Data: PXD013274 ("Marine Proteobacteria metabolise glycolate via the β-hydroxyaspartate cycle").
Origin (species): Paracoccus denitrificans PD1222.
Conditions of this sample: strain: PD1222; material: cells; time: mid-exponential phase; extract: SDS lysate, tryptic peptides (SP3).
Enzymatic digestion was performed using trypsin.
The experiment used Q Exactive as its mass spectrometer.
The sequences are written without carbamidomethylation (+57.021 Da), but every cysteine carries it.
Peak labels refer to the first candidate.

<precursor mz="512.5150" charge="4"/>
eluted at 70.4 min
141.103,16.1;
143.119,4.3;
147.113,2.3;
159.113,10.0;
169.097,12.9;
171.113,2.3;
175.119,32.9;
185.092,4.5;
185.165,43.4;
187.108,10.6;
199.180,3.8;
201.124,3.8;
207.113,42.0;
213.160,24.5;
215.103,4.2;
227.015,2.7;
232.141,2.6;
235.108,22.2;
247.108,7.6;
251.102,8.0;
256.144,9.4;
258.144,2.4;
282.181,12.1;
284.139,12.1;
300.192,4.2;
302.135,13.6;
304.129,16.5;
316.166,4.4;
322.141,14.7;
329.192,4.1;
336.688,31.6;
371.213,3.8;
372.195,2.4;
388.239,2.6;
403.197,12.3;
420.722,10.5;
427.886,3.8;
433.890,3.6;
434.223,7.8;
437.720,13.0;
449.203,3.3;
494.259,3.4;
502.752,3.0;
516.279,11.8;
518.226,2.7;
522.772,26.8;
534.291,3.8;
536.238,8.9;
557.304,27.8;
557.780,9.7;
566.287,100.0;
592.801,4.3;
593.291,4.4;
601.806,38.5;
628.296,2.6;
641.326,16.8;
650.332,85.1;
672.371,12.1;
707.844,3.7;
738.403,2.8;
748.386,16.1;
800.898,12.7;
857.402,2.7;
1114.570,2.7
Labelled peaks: 566.29 [y10(2+)], 650.33 [y12(2+)], 185.17 [a2], 207.11 [int SF-28], 601.81 [y11(2+)], 175.12 [y1], 336.69 [y5(2+)], 522.77 [y9(2+)], 213.16 [b2], 235.11 [int SF], 641.33 [y12-18(2+)], 304.13 [int SFS-18], 141.10 [int PA-28], 748.39 [b7], 322.14 [int SFS], 302.14 [int SVD], 437.72 [y7(2+)], 169.10 [int PA], 800.90 [y15(2+)], 282.18 [b3-18], 672.37 [y5], 516.28 [b5-18], 187.11 [int VS], 159.11 [int VS-28], 593.29 [y11-17(2+)], 143.12 [int GL-28], 592.80 [y11-18(2+)], 300.19 [b3], 215.10 [int VD], 371.21 [y3-17], 201.12 [int LS], 534.29 [b5], 707.84 [y13(2+)], 433.89 [y12(3+)], 494.26 [y8(2+)], 449.20 [int FSVD], 857.40 [y7-17], 388.24 [y3], 258.14 [int SGL], 171.11 [int GL]
Candidates, best first:
* IVSFSVDPASGLSDFHGRR: confident
Precursor mass error: +1.3 ppm
Intensity explained: 81%
Backbone bonds with an ion: 14 of 18
Source protein: Succinate--CoA ligase [ADP-forming] subunit beta (sucC, A1AZH7)
Taxon: Paracoccus denitrificans
Order not fixed by the main ion series: I1-V2, S13-D14, F15-H16, G17-R18